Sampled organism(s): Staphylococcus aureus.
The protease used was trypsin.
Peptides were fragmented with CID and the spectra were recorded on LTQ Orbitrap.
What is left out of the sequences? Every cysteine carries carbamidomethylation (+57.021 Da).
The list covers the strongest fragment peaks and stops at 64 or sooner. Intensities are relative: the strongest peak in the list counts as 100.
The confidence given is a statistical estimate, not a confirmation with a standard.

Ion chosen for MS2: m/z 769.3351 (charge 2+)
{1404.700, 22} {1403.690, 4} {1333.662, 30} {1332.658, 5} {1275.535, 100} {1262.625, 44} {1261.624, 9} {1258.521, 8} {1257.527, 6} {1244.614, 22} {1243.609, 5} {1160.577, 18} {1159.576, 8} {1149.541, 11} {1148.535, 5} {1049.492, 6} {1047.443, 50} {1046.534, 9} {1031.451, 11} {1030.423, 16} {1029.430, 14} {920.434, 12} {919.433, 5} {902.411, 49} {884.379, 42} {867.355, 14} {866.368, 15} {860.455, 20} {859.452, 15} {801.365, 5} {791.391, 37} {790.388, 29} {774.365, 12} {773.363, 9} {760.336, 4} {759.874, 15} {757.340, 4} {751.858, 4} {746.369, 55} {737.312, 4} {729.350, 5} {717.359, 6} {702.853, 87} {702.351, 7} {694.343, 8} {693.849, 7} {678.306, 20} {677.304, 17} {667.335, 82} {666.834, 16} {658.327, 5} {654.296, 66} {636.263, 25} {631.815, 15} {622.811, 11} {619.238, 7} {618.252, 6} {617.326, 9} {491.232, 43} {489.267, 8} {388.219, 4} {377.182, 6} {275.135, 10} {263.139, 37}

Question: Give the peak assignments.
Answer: 263.139 (y2) | 491.232 (y4) | 654.296 (y5) | 801.365 (y6) | 902.411 (y7) | 1031.451 (y8) | 636.263 (b6) | 737.312 (b7) | 884.379 (b8) | 1047.443 (b9) | 1275.535 (b11) | 618.252 (b6-H2O) | 619.238 (b6-NH3) | 866.368 (b8-H2O) | 867.355 (b8-NH3) | 1029.430 (b9-H2O) | 1030.423 (b9-NH3) | 1257.527 (b11-H2O) | 760.336 (p-H2O++) | 1258.521 (b11-H2O M+1)

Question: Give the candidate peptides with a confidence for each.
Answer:
1) TYGNAETFYPMPF, secure, 99%

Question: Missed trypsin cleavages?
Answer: No, none.